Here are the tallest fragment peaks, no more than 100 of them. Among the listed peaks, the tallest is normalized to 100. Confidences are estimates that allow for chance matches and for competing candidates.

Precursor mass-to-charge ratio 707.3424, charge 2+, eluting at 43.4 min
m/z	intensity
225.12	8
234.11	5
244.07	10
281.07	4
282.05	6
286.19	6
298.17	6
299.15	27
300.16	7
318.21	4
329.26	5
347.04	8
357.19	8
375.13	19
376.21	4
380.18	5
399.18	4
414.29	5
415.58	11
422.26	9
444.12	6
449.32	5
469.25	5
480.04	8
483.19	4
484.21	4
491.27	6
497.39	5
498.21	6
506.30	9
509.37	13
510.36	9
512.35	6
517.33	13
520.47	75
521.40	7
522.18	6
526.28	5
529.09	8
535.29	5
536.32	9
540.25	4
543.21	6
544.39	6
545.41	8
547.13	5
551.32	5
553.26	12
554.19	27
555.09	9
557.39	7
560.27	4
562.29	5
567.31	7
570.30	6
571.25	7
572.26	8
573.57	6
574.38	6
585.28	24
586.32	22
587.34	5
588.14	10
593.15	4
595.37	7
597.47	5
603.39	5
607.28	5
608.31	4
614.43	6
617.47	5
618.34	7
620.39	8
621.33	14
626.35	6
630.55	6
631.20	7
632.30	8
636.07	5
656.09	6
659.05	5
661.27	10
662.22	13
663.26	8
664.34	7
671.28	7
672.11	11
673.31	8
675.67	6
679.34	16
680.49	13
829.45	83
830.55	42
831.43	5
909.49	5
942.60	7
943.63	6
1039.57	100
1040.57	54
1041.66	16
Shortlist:
1) GEGMPLPNTGGLDR - 0.99
Precursor mass error: -1.1 ppm
Cleavages seen: 6 of 13
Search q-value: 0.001
From protein: Putative chaperone DNAJ protein (TCDM_04677, V5DH06)
Residues: 138-151
Species: Trypanosoma cruzi
Neutral mass: 1412.670 Da
Assignments:
m/z 244.07: b3
m/z 357.19: b4-H2O
m/z 375.13: b4
m/z 376.21: b4 M+1
m/z 517.33: y5
m/z 520.47: y10²⁺
m/z 567.31: b6-H2O
m/z 585.28: b6
m/z 618.34: y6
m/z 829.45: y8
m/z 830.55: y8 M+1
m/z 942.60: y9
m/z 1039.57: y10
m/z 1040.57: y10 M+1

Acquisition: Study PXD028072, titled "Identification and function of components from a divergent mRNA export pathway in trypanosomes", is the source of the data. The sample originates from Trypanosoma cruzi Dm28c. The sample: strain: Dm28c; genotype: wild type. The protease used was trypsin. These spectra were measured on LTQ Orbitrap XL ETD. Fragments were measured at unit resolution, so match them within 0.5 m/z.